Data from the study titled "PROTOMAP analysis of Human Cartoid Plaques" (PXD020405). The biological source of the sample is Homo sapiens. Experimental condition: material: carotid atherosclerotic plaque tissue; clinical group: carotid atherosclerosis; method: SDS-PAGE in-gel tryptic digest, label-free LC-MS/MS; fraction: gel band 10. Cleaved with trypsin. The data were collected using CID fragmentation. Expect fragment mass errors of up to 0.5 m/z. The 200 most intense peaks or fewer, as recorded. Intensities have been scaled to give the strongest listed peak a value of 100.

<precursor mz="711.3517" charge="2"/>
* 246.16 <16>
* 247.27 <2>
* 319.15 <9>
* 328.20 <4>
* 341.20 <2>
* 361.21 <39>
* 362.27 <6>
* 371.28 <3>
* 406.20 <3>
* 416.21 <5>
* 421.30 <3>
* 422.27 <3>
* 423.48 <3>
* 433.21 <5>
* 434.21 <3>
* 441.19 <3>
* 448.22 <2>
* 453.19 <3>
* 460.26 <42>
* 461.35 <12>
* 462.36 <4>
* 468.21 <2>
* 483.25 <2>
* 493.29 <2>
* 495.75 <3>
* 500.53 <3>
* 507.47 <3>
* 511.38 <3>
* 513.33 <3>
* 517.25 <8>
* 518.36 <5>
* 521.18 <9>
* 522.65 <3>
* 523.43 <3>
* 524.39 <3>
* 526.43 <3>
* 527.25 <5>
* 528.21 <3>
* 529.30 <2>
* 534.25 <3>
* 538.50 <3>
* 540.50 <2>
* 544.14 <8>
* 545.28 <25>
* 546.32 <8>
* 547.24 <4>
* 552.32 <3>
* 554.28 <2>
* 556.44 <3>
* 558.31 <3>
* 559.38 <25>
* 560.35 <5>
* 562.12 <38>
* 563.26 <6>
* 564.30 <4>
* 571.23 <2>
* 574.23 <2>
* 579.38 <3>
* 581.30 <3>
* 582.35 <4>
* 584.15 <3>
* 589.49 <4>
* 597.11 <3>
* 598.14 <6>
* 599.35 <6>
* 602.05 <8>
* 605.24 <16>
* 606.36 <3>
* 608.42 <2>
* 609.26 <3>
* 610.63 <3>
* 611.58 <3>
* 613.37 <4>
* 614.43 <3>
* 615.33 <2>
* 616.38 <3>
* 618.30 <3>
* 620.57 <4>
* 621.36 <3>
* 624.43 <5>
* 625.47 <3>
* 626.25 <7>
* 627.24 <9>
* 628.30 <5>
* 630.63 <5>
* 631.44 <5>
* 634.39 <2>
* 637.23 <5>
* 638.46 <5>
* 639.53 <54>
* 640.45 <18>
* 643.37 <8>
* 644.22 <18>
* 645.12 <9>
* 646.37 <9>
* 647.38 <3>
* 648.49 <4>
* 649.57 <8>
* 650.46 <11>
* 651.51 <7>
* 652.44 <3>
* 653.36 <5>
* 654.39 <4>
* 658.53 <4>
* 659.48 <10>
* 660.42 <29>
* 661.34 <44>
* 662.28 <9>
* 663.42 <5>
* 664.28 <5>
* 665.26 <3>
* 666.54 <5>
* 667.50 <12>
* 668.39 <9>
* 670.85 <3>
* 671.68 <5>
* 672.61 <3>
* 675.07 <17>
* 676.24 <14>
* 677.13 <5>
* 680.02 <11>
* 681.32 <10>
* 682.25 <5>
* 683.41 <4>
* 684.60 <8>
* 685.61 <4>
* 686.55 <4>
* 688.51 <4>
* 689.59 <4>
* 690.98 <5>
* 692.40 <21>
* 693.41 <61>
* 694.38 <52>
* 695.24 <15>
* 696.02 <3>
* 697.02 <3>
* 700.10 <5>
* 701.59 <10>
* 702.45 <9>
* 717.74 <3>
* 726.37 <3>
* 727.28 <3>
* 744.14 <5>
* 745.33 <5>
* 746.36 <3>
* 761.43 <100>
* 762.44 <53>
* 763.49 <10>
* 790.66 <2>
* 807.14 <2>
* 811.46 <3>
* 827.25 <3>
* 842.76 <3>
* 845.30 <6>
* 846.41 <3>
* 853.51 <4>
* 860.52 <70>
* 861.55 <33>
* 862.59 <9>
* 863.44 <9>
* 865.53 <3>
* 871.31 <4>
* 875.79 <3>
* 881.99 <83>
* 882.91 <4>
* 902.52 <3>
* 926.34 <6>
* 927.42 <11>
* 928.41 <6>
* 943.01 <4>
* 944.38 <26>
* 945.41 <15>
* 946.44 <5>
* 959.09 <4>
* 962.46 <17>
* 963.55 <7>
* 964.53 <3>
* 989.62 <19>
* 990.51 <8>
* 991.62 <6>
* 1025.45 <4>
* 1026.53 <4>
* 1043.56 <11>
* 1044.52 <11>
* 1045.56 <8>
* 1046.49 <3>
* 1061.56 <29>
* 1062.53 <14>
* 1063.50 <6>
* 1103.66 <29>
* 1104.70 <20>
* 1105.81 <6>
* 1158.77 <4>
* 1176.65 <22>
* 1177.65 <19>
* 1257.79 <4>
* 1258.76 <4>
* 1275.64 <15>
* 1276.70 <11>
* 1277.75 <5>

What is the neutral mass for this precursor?
First m/z − 1.00728, then × 2: 1420.689 Da.

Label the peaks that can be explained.
y2 +VK at 246.16, y3 +D at 361.21, y4 +V at 460.26, y5 +V at 559.38, y6 +T at 660.42, y7 +T at 761.43, y8 +V at 860.52, y9 +E at 989.62, y10 +N at 1103.66, y11^2+ +C[+71.0371] at 639.53, b3 +SGC[+71.0371] at 319.15, b4 +N at 433.21, b5 +E at 562.12, b6 +V at 661.34, b9 +TTV at 962.46, b10 +V at 1061.56, b11 +D at 1176.65, b12 +V at 1275.64, b4-NH3 at 416.21, b5-NH3 at 545.28, b6-NH3 at 644.22, b7-NH3 at 745.33, b9-H2O at 944.38, b10-H2O at 1043.56, b10-NH3 at 1044.52, a5 at 534.25, y6-NH3 or b6-H2O at 643.37, y3 isotope at 362.27, y4 isotope at 461.35, b5-NH3 isotope at 546.32, y5 isotope at 560.35, b5 isotope at 563.26, b6-NH3 isotope at 645.12, b6 isotope at 662.28, b7-NH3 isotope at 746.36, y8 isotope at 861.55, b9 isotope at 963.55, y9 isotope at 990.51, b10-NH3 isotope at 1045.56, b10 isotope at 1062.53, y10 isotope at 1104.70, b11 isotope at 1177.65, b12 isotope at 1276.70

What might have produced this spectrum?
SGC[+71.0371]NEVTTVVDVK
Reliability: 90%